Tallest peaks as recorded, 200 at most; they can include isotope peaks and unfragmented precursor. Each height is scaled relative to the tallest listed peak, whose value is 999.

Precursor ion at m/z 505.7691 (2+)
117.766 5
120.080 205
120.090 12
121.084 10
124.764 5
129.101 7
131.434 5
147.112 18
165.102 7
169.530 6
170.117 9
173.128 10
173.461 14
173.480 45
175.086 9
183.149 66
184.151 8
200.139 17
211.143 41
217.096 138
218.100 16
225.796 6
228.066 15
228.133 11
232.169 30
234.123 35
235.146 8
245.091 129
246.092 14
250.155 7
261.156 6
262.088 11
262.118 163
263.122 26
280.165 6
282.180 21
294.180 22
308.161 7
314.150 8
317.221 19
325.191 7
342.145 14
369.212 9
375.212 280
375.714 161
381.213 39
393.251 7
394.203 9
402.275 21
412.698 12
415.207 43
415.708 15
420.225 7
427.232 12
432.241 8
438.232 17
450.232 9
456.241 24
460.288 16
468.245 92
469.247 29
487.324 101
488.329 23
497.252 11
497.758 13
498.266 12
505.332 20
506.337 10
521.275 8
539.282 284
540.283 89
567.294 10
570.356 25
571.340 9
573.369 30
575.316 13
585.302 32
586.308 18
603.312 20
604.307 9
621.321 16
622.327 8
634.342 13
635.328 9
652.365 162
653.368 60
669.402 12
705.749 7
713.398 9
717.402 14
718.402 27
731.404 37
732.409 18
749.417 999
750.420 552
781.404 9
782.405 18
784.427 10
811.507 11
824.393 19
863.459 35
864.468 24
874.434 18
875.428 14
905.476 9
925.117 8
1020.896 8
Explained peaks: 120.080 immonium F, 121.084 immonium F M+1, 129.101 y1-H2O, 147.112 y1, 183.149 internal-PL-CO, 184.151 internal-PL-CO M+1, 211.143 internal-PL, 234.123 a2, 245.091 b2-NH3, 246.092 b2-NH3 M+1, 262.118 b2, 263.122 b2 M+1, 282.180 internal-PLA, 294.180 y2, 342.145 b3-NH3, 369.212 internal-PLAS, 375.212 y7^2, 375.714 y7^2 M+1, 381.213 y3, 450.232 y4-H2O, 456.241 internal-PLASS, 468.245 y4, 469.247 y4 M+1, 497.252 prec-NH3^2, 497.758 prec-NH3^2 M+1, 521.275 y5-H2O, 539.282 y5, 540.283 y5 M+1, 603.312 internal-PLASSF, 652.365 y6, 653.368 y6 M+1, 731.404 y7-H2O, 732.409 y7-H2O M+1, 749.417 y7, 750.420 y7 M+1, 863.459 y8, 864.468 y8 M+1
Rank 1: FNPLASSFK
Posterior probability: 0.99
Other possibilities: nothing close
Mods: none
Monoisotopic mass: 1009.5233 Da
From protein: Poly(A) binding protein Nab2 (nab2, B6K495)
Position in protein: 144-152
Organism: Schizosaccharomyces japonicus
Neutral mass: 1009.524 Da

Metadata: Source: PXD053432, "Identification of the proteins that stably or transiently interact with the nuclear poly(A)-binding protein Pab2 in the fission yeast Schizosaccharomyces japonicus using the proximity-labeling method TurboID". organism=Schizosaccharomyces japonicus. The study asks which proteins stably or transiently associate with the nuclear poly(A)-binding protein Pab2 in fission yeast Schizosaccharomyces japonicus, as part of work on Pab2's role in centromeric heterochromatin. Biotinylated proteins from a strain expressing Pab2-TurboID were compared with those from the untagged parental strain. Conditions of this sample: material: vegetative cells; genotype: Pab2-TurboID fusion; treatment: bait: Pab2-TurboID proximity labeling; extract: streptavidin enrichment of biotinylated proteins. For digestion, trypsin was used. Peptides were fragmented with HCD and the spectra were recorded on Orbitrap Fusion.